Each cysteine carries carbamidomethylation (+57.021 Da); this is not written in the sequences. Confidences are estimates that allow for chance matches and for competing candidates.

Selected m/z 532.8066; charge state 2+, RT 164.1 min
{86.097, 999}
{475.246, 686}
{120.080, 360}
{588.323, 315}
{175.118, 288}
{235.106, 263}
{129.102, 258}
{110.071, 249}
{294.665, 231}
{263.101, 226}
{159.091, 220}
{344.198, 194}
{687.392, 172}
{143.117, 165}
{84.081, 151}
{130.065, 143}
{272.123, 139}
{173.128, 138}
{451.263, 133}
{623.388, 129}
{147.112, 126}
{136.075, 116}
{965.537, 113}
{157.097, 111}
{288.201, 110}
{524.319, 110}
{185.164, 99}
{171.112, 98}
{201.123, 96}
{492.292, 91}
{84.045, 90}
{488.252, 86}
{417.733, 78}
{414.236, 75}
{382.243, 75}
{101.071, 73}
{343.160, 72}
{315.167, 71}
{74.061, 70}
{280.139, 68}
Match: VGDGLVAAHII
Estimated confidence: fairly confident, 90%
Elemental formula: C48H81N13O14; Monoisotopic mass: 1063.6026 Da; Intensity explained: 32%; Measured neutral mass: 1063.599 Da; Peptide ends: one end was not made by the enzyme; Order taken from the database: G4-L5, H9-I11
Assignments: 86.10 = immonium L/I; 110.07 = immonium H; 129.10 = a2; 157.10 = b2; 272.12 = b3; 280.14 = internal-AAH; 343.16 = internal-GDGL; 382.24 = y3; 524.32 = y5; 623.39 = y6; 965.54 = y10

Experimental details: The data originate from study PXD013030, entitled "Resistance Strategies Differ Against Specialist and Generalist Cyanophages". Sample conditions: organism: Synechococcus; treatment: cyanophage infection. enzyme=trypsin. Fragment spectra were generated by HCD and measured on Q Exactive.